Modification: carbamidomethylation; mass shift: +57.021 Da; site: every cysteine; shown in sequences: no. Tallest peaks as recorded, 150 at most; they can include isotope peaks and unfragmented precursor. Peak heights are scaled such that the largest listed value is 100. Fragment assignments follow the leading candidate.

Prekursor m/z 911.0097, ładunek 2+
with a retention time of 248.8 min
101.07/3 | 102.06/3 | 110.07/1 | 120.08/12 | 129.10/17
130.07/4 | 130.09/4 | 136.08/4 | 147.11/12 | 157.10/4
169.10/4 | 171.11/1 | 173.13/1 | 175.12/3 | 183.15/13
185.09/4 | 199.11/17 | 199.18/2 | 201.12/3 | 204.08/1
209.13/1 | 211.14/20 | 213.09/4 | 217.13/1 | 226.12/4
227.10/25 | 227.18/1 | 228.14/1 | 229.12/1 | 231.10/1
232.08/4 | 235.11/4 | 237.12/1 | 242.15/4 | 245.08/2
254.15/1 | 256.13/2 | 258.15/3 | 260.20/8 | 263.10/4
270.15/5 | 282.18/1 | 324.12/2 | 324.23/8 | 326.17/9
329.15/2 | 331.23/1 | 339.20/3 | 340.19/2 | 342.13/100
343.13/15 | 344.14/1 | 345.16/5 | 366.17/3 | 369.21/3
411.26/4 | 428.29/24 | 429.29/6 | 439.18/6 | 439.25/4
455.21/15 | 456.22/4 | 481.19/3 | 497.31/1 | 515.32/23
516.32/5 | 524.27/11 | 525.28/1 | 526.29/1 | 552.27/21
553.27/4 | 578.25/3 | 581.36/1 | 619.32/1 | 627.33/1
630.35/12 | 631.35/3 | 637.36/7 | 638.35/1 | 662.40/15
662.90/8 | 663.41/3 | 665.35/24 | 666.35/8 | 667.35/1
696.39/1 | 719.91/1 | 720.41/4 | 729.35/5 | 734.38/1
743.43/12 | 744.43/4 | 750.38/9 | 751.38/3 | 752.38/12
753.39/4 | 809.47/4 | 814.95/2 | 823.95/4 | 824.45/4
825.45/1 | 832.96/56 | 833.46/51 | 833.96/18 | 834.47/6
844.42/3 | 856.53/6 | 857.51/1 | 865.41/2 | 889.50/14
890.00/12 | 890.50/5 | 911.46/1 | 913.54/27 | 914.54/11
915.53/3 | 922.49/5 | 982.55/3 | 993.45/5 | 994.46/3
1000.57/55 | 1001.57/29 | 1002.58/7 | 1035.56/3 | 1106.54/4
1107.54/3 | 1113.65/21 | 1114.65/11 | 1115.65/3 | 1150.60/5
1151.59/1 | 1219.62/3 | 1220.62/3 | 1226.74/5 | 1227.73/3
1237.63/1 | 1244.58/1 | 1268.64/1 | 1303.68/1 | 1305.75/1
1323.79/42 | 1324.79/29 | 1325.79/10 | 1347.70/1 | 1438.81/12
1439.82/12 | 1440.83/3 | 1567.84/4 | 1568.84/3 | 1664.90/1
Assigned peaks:
147.11 → y_1 +K
260.20 → y_2 +L
331.23 → y_3 +A
428.29 → y_4 +P
515.32 → y_5 +S
630.35 → y_6 +D
743.43 → y_7 +L
913.54 → y_9 +GL
1000.57 → y_10 +S
1113.65 → y_11 +L
1226.74 → y_12 +L
1323.79 → y_13 +P
662.40 → y_13^2
1438.81 → y_14 +D
719.91 → y_14^2
832.96 → y_16^2 +PE
157.10 → b_1 +(carb)-L
254.15 → b_2 +P
130.09 → y_1-NH3
411.26 → y_4-NH3
497.31 → y_5-H2O
982.55 → y_10-H2O
823.95 → y_16-H2O^2
129.10 → a_1
169.10 → internal PA
171.11 → internal GL
173.13 → internal LS-CO
183.15 → internal PL-CO
185.09 → internal SP
199.11 → internal PE-CO
199.18 → internal LL-CO
201.12 → internal LS
211.14 → internal PL
213.09 → internal DP
227.10 → internal PE
227.18 → internal LL
229.12 → internal LD
245.08 → internal ED
256.13 → internal SPA
258.15 → internal LSG
282.18 → internal PAL
324.12 → internal PED-H2O
324.23 → internal PLL
326.17 → internal DPL
342.13 → internal PED
369.21 → internal SPAL
439.18 → internal PEDP
439.25 → internal DPLL
455.21 → internal EDPL
552.27 → internal PEDPL
581.36 → internal PLLSGL
665.35 → internal PEDPLL
102.06 → immonium E
343.13 → internal PED isotope
344.14 → internal PED 2nd isotope
429.29 → y_4 isotope
456.22 → internal EDPL isotope
516.32 → y_5 isotope
553.27 → internal PEDPL isotope
631.35 → y_6 isotope
662.90 → y_13^2 isotope
663.41 → y_13^2 2nd isotope
666.35 → internal PEDPLL isotope
667.35 → internal PEDPLL 2nd isotope
744.43 → y_7 isotope
824.45 → y_16-H2O^2 isotope
833.46 → y_16^2 isotope
833.96 → y_16^2 2nd isotope
834.47 → y_16^2 3rd isotope
914.54 → y_9 isotope
915.53 → y_9 2nd isotope
1001.57 → y_10 isotope
1002.58 → y_10 2nd isotope
1114.65 → y_11 isotope
1115.65 → y_11 2nd isotope
1324.79 → y_13 isotope
1325.79 → y_13 2nd isotope
1439.82 → y_14 isotope
1440.83 → y_14 2nd isotope
Possible sequences:
1) (carb)-LPEDPLLSGLLDSPALK, 99%
PTMs: carbamylation on the N-terminus
Share of listed intensity explained: 79%
Backbone bonds with an ion: 15 of 16
Protein: Fatty acid synthase (FASN, P49327)
Organism: Homo sapiens

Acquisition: The sample derives from Homo sapiens. The sample: material: cell line; strain: IGROV1. Protein cleavage by trypsin. Fragmentation type: HCD.